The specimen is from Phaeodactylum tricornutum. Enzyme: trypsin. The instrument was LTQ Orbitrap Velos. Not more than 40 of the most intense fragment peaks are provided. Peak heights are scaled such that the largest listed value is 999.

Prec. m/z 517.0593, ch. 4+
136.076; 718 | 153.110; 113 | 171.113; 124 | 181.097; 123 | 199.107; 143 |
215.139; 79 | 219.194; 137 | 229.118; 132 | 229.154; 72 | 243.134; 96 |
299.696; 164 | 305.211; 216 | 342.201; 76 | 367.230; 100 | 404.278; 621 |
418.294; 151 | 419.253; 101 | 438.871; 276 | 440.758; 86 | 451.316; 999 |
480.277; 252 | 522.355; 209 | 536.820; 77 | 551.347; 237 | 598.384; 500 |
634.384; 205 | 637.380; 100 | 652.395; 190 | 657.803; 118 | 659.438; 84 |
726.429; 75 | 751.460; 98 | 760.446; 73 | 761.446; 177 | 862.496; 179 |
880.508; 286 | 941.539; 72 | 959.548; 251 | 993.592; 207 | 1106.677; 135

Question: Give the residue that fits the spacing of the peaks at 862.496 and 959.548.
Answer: The observed gap, 97.052, agrees with the residue mass of proline (P), 97.053.

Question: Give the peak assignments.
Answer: 136.076 is imm Y; 171.113 is internal PT-CO; 181.097 is internal PT-H2O; 199.107 is internal PT; 215.139 is internal EI-CO; 229.118 is internal VE; 243.134 is internal EI; 299.696 is y2^2+; 305.211 is intact tag; 342.201 is internal VEI; 404.278 is b1; 451.316 is y1; 480.277 is y5^2+; 536.820 is y6^2+; 551.347 is b2; 598.384 is y2; 634.384 is b3-H2O; 652.395 is b3; 751.460 is b4; 761.446 is y3; 862.496 is y4; 880.508 is b5; 941.539 is y5-H2O; 959.548 is y5; 993.592 is b6; 1106.677 is b7

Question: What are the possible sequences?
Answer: [iTRAQ8plex]-VFTVEILPTYFK[iTRAQ8plex]
Confidence: 0.99

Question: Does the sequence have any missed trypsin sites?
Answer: Zero.

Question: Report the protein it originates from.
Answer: HSF-type DNA-binding domain-containing protein (PTTT1_LOCUS49265, A0A8J9X819), residues 30 to 41.